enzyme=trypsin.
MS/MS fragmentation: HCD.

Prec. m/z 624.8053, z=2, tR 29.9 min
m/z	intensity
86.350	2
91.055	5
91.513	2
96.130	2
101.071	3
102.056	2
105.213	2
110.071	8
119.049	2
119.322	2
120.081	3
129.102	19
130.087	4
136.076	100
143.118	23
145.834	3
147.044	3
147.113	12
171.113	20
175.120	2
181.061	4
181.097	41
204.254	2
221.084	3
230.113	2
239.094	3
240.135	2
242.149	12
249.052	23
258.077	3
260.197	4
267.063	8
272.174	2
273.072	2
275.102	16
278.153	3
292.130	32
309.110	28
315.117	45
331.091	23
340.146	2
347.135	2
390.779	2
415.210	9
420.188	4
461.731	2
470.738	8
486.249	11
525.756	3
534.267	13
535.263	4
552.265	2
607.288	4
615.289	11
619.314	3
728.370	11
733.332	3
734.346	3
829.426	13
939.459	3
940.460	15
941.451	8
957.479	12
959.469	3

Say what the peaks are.
y1 +K at 147.113, y2 +M at 278.153, y3 +H at 415.210, y4 +A at 486.249, y5 +E at 615.289, y6 +L at 728.370, y7 +T at 829.426, y8 +Q at 957.479, b2 +YQ at 292.130, b3 +Q at 420.188, y1-H2O at 129.102, y1-NH3 at 130.087, y8-H2O at 939.459, y8-NH3 at 940.460, y8-NH3 2+ at 470.738, y9-H2O 2+ at 534.267, b2-NH3 at 275.102, QT internal at 230.113, AHM internal at 340.146, Q immonium at 101.071, E immonium at 102.056, H immonium at 110.071, Y immonium at 136.076

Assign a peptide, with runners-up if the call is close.
YQQTLEAHMK (0.99)

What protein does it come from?
Zinc finger homeobox protein 3 (ZFHX3, Q15911), residues 682 to 691 (shared; other genes: 1).

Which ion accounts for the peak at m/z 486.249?
Ion: y4. m/z: 486.249. Corresponds to the last 4 residues (AHMK), charge 1+.

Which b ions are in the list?
b2 and b3.

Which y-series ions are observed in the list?
y1, y2, y3, y4, y5, y6, y7 and y8.